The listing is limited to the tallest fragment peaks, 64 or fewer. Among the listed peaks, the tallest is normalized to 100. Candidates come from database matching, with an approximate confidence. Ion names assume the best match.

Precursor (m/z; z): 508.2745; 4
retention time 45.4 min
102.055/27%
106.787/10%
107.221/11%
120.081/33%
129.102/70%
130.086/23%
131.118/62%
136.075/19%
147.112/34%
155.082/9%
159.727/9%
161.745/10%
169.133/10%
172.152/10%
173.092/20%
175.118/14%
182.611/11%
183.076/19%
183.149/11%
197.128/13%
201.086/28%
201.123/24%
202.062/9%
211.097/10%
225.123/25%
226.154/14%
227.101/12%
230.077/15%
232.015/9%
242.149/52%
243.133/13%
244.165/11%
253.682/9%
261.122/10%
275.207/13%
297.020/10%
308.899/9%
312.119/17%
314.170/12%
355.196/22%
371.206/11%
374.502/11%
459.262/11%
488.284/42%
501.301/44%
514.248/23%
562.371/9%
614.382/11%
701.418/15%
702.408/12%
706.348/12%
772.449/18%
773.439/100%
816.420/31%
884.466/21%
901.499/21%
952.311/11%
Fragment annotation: 147.112 [y1 +K], 275.207 [y2 +K], 501.301 [y4 +PE], 614.382 [y5 +L], 701.418 [y6 +S], 772.449 [y7 +A], 901.499 [y8 +E], 226.154 [b2 +KP], 488.284 [b4 +YV], 816.420 [b7 +VND], 129.102 [y1-H2O], 130.086 [y1-NH3], 242.149 [y4-H2O++], 884.466 [y8-NH3], 371.206 [b3-H2O], 314.170 [int. LEA], 355.196 [int. PEK], 102.055 [imm E], 136.075 [imm Y]
Assignment: KPYVVNDLEAEASLPEKK
ID confidence: 0.99
PTMs: none; Calculated mass: 2029.0732 Da; Precursor error: -2.1 ppm; Explained intensity: 43%; Backbone bonds with an ion: 10 of 17; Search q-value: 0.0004; Protein: Nucleolar protein 16 (Nop16, Q9CPT5); Position in protein: 90-107; Precursor neutral mass: 2029.069 Da; Residues the ladder does not order: K1-P2, Y3-V4, V5-D7, L8-A10, P15-E16

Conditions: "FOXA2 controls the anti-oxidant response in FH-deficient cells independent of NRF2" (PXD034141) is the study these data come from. The sample was prepared from Mus musculus. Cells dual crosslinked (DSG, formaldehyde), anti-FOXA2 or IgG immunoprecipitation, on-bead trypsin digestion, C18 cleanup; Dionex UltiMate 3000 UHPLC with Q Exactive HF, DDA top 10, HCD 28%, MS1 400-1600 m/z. Experimental condition: strain: Fh1fl/fl cell line; material: cells; genotype: wild type (Fh1 floxed); time: 48 hours culture; extract: RIME immunoprecipitation, on-bead tryptic digest. The enzyme used for digestion was trypsin. The instrument in this experiment was Q Exactive HF; ions were fragmented by HCD.